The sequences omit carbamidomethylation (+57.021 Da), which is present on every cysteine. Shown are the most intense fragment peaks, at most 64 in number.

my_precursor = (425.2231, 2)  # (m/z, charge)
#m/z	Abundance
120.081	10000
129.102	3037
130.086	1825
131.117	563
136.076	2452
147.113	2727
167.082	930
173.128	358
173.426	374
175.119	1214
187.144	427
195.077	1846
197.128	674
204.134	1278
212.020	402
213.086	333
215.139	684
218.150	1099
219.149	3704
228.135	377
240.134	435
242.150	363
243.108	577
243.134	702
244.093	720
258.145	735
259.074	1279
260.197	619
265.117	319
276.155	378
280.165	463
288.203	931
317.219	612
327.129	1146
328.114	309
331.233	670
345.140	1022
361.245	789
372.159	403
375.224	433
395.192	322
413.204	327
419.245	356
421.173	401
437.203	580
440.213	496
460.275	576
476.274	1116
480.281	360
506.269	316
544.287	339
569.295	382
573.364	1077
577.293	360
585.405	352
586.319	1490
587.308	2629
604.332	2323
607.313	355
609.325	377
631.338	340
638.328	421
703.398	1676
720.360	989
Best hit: ELTMVEK (0.90); EM[Oxidation]LELAK (0.05)
Mods: none; Formula: C36H64N8O13S; Explained intensity: 17%; Bonds covered: 5 of 6; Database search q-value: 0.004; Source protein: Rab proteins geranylgeranyltransferase component A 2 (CHML, P26374); Taxon: Homo sapiens; Observed mass: 848.432 Da
Labelled peaks (best match): y1-H2O (129.102); y1 (147.113); y1-NH3 (130.086); y2-H2O (258.145); b2 (243.134); a2 (215.139); y3 (375.224); y2 (276.155); y5 (607.313); y4 (506.269)

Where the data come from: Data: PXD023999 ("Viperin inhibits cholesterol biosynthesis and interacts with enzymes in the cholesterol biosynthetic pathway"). Taxonomy: Homo sapiens. The study asks how the antiviral protein viperin affects cholesterol biosynthesis and which proteins it binds. FLAG-tagged viperin or empty vector was expressed in HEK293T cells, and anti-FLAG immunoprecipitates were analysed by label-free proteomics in triplicate to define the viperin interactome. Sample conditions: strain: HEK293T; material: cells; genotype: 3x-FLAG empty vector; treatment: anti-FLAG pull-down; extract: anti-FLAG immunoprecipitation. Digestion of the proteins employed trypsin. These are HCD spectra acquired on Orbitrap Fusion.